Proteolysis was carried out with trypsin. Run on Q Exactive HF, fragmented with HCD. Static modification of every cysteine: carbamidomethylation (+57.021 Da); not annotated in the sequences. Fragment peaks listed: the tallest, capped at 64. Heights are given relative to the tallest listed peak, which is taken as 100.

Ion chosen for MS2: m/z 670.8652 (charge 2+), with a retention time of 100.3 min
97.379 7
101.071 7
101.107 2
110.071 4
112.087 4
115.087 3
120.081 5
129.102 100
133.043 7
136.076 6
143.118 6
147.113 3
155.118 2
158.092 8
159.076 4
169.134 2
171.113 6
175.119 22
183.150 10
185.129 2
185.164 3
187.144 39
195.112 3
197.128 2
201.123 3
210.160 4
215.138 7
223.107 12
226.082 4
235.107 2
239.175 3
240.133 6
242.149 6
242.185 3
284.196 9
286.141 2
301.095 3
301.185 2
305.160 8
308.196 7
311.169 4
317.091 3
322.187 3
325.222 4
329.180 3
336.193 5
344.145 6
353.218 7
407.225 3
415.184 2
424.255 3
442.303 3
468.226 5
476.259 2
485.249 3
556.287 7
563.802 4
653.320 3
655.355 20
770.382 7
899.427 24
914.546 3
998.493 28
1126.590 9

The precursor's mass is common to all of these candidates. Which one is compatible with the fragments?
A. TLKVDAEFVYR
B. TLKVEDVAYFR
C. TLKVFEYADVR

B, i.e. TLKVEDVAYFR.

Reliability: almost certain, 99%
Peak assignments:
- 101.107: imm(K)
- 112.087: imm(R-NH3)
- 120.081: imm(F)
- 136.076: imm(Y)
- 143.118: VA-CO internal
- 158.092: y1-NH3+
- 171.113: VA internal
- 175.119: y1+
- 187.144: a2+
- 197.128: b2-H2O+
- 215.138: b2+
- 235.107: AY internal
- 242.185: LK internal
- 286.141: DVA internal
- 305.160: y2-NH3+
- 322.187: y2+
- 325.222: b3-H2O+
- 344.145: VED internal
- 415.184: EDVA internal
- 442.303: b4+
- 468.226: y3-NH3+
- 485.249: y3+
- 556.287: y4+
- 563.802: y9++
- 655.355: y5+
- 770.382: y6+
- 899.427: y7+
- 998.493: y8+
- 1126.590: y9+